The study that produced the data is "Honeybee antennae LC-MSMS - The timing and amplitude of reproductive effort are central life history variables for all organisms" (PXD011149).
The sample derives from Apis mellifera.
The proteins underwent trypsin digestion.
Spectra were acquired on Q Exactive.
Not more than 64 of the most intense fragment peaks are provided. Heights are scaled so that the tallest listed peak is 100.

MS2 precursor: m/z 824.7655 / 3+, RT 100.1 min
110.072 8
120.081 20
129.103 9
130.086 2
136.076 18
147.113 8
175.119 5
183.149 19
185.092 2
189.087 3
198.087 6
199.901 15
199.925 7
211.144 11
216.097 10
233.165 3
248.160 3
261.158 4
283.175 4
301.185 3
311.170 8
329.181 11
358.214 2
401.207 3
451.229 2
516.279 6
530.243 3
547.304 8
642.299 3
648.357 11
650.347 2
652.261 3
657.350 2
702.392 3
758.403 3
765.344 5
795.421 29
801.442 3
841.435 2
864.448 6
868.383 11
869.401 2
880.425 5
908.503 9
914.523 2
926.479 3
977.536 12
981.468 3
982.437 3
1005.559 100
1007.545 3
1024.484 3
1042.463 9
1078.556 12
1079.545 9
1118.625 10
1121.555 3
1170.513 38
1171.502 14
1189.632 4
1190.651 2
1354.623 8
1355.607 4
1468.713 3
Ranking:
- STNPDHIGGYQIALPIFTGIETK, probability 99%
Modifications: none; Elemental formula: C112H174N28O35; Calculated monoisotopic mass: 2471.2696 Da; Precursor error: +2.0 ppm; Intensity explained: 66%; Bond coverage: 14 of 22; Source protein: Calcium-binding mitochondrial carrier protein Aralar1 isoform X1 (LOC408967, A0A7M7IRS6); Protein positions: 693-715; Taxon: Apis mellifera; Residues whose order the peaks leave open: S1-T2, N3-H6, G8-Y10, G19-E21
Interpreted peaks: imm. H = 110.072; imm. F = 120.081; y1-H2O = 129.103; y1-NH3 = 130.086; imm. Y = 136.076; y1 = 147.113; internal-LP-CO = 183.149; b2 = 189.087; internal-TN-H2O = 198.087; internal-LP = 211.144; internal-TN = 216.097; internal-IF-CO = 233.165; y2 = 248.160; internal-IF = 261.158; internal-PIF = 358.214; internal-PIFTG = 516.279; y5 = 547.304; b12^2 = 642.299; y6 = 648.357; b6 = 652.261; b7 = 765.344; y7 = 795.421; y8 = 908.503; y9 = 1005.559; b10 = 1042.463; y10 = 1118.625; b11 = 1170.513; b13 = 1354.623